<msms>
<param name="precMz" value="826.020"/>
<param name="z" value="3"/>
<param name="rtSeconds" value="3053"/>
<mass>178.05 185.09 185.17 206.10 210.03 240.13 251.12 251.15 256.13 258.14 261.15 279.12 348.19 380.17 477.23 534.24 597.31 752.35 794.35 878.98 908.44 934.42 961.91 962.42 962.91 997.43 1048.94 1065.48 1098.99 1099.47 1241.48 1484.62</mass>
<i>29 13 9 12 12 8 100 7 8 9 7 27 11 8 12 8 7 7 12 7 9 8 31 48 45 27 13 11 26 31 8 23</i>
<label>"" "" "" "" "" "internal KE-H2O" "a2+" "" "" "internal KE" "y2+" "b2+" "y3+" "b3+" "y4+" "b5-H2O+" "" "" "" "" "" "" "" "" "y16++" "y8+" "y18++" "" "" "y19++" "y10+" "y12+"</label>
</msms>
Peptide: MFTTAPDQ[+0.9840]VDKEDEDFQ[+0.9840]ESNK [medium] or MFTTAPDQVDKEDEDFQ[+0.9840]ESNK as its M+1 isotope [very low]
The 1 Da shift has two readings: isotope or deamidation.
Protein: Ceruloplasmin (CP, P00450)

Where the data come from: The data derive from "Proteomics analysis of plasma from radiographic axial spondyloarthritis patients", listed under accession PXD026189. Organism(s): Homo sapiens. Sample details: material: depleted plasma; time: baseline; treatment: none (pre-treatment); clinical group: axial spondyloarthritis, non-responder. Proteins were digested with trypsin. The experiment used Q Exactive HF as its mass spectrometer.